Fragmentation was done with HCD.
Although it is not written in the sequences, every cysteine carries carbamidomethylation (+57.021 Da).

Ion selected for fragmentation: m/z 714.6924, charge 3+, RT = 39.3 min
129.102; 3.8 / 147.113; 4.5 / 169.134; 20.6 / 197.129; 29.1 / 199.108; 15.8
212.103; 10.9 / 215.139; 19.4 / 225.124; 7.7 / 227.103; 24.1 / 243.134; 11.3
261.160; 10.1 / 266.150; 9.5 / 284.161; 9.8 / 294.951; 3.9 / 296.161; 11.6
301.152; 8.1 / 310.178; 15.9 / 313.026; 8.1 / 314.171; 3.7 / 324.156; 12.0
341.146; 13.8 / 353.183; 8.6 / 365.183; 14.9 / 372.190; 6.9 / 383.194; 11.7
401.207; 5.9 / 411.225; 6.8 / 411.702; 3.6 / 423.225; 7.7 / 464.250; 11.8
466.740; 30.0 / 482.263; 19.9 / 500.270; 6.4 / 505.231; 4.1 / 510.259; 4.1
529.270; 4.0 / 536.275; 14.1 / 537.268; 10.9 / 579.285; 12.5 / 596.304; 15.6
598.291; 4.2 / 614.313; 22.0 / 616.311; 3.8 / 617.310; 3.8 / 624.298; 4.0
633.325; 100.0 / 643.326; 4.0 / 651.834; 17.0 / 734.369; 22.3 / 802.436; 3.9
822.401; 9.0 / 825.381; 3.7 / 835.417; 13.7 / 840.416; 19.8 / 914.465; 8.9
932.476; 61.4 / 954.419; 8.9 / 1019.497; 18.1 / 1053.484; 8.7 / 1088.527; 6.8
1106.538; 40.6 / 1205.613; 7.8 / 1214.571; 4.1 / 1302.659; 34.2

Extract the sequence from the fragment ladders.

The precursor sits at m/z 714.6924 with charge 3+, so the neutral mass is 2141.055 Da.

y ions, from the C-terminus, starting at water plus a proton (19.018):
y1 147.113: +128.095 = K
y2 310.178: +163.065 = Y
y4 536.275: +226.097 = a gap (could be E + P, in either order)
y5 633.325: +97.050 = P
y6 734.369: +101.044 = T
y7 835.417: +101.048 = T
y8 932.476: +97.059 = P
y9 1019.497: +87.021 = S
y10 1106.538: +87.041 = S
y11 1205.613: +99.075 = V
y12 1302.659: +97.046 = P
Gap between the last y ion and the whole peptide (MH+): 839.40 = a gap (residues unknown)

b series (read from the N-terminus; start 1.007, a proton):
b2 243.134: +242.127 = a gap (could be E + L/I, or K + N, in either order)
b3 314.171: +71.037 = A
b4 401.207: +87.036 = S
b5 500.270: +99.063 = V
b6 614.313: +114.043 = N
b8 840.416: +226.103 = a gap (could be E + P, in either order)

Reading, N- to C-terminus: {242.127}ASVN{226.103}PVSSPTTP{226.097}YK (unresolved stretches are given as masses).

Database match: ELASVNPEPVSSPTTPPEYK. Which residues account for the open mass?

242.127 Da is EL, whose residues add up to 242.127.
226.103 Da is PE, whose residues add up to 226.095.
226.097 Da is PE, whose residues add up to 226.095.
Total: 2141.053 Da calculated, 2141.055 Da from the precursor.

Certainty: very strong
Explained peaks:
147.113 → y1
310.178 → y2
536.275 → y4
633.325 → y5
734.369 → y6
835.417 → y7
932.476 → y8
466.740 → y8(2+)
1019.497 → y9
510.259 → y9(2+)
1106.538 → y10
1205.613 → y11
1302.659 → y12
651.834 → y12(2+)
243.134 → b2
314.171 → b3
401.207 → b4
500.270 → b5
614.313 → b6
840.416 → b8
129.102 → y1-H2O
914.465 → y8-H2O
1088.527 → y10-H2O
643.326 → y12-NH3(2+)
225.124 → b2-H2O
296.161 → b3-H2O
383.194 → b4-H2O
482.263 → b5-H2O
596.304 → b6-H2O
822.401 → b8-H2O
215.139 → a2
169.134 → int PV-CO
197.129 → int PV
199.108 → int PT
212.103 → int NP
227.103 → int PE
266.150 → int PVS-H2O
284.161 → int PVS
301.152 → int SVN
324.156 → int PEP
341.146 → int NPE
372.190 → int ASVN
423.225 → int PEPV